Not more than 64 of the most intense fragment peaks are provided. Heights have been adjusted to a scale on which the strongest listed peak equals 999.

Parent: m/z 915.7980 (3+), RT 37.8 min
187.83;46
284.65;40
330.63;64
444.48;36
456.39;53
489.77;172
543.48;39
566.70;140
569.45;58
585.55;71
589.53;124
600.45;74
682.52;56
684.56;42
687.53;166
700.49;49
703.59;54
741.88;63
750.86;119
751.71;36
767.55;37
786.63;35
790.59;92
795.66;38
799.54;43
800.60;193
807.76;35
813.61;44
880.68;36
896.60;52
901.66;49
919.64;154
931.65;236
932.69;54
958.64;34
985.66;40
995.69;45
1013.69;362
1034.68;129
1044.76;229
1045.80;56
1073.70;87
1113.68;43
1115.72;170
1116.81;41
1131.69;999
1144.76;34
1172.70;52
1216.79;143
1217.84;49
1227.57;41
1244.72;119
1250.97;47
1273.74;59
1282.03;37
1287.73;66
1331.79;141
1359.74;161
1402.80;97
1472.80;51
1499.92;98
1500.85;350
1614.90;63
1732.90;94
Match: TLDVGGDKQVPYLDLPDESNPFLGR (99%)
Monoisotopic mass: 2744.3657 Da | Mass error: +2.3 ppm | Intensity explained: 48% | Bond coverage: 13 of 24 | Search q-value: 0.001 | Order taken from the database: T1-G6, Q9-V10, P11-Y12, P21-R25
Ions assigned: 589.53 (y5) | 703.59 (y6) | 790.59 (y7) | 919.64 (y8) | 1034.68 (y9) | 1131.69 (y10) | 566.70 (y10 2+) | 1244.72 (y11) | 1359.74 (y12) | 1472.80 (y13) | 1732.90 (y15) | 1044.76 (y18 2+) | 543.48 (b6) | 786.63 (b8) | 1013.69 (b10) | 1273.74 (b12) | 1614.90 (b15) | 901.66 (y8-H2O) | 1113.68 (y10-H2O) | 896.60 (b9-H2O) | 995.69 (b10-H2O) | 985.66 (a10)

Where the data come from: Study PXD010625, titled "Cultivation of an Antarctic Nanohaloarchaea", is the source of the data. Recorded for this sample: run type: fraction series; organism: Candidatus Nanohaloarchaeum antarcticus with Halorubrum lacusprofundi (enrichment co-culture); material: cells (whole cell protein extract); extract: SDS-PAGE gel slice, in-gel trypsin digest; fraction: gel slice 52-95 kDa. The digestion used trypsin. The mass spectrometer was Orbitrap Fusion Lumos. Fragment masses are of low resolution, good to about 0.5 m/z.